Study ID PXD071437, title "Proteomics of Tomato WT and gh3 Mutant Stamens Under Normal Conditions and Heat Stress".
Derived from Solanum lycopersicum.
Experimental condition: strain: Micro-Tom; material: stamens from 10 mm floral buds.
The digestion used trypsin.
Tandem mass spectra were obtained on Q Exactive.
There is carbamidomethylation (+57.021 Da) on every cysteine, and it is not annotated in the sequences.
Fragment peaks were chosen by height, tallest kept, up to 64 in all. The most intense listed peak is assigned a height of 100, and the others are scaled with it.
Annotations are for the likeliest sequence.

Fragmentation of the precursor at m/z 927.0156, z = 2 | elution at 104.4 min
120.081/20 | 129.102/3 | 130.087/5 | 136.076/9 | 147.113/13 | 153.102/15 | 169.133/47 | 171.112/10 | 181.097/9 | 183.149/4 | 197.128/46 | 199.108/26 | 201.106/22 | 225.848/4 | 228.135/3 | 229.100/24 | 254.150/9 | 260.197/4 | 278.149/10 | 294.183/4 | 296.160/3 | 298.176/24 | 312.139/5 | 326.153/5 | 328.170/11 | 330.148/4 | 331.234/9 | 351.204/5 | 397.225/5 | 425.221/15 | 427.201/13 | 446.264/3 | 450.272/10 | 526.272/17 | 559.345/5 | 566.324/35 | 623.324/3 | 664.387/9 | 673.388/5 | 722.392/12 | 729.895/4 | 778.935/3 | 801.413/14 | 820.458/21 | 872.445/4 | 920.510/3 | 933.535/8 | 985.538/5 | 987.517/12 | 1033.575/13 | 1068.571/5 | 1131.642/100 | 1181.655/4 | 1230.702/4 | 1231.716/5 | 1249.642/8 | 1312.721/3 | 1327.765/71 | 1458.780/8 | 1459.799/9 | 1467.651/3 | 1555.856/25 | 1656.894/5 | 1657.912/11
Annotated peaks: 120.081 immonium F | 129.102 y1-H2O | 130.087 y1-NH3 | 147.113 y1 | 169.133 a2 | 171.112 int PT-CO | 181.097 int PT-H2O | 197.128 b2 | 199.108 int PT | 201.106 int PM-CO | 228.135 int NL | 229.100 int PM | 260.197 y2 | 278.149 int PTP-H2O | 294.183 int PVP | 296.160 int PTP | 298.176 b3 | 312.139 int TPM-H2O | 326.153 int PMP | 328.170 int MPV | 330.148 int TPM | 331.234 y3 | 425.221 int PMPV | 427.201 int PTPM | 446.264 y4 | 526.272 b5 | 559.345 y5 | 566.324 y10^2 | 623.324 b6 | 664.387 y12^2 | 673.388 y6 | 722.392 b7 | 820.458 y7 | 933.535 y8 | 1033.575 b10 | 1131.642 y10 | 1230.702 y11 | 1327.765 y12 | 1555.856 y14 | 1656.894 y15
Peptide: VPTPMPVPTIFNLDAIK
Match confidence: confident, 99%
Formula: C87H141N19O23S
Calculated monoisotopic mass: 1852.0168 Da
Precursor error: -0.1 ppm
Protein match: NAD-dependent epimerase/dehydratase domain-containing protein (LOC101245288, A0A3Q7I365)
Protein positions: 328-344
Organism: Solanum lycopersicum
Neutral mass: 1852.017 Da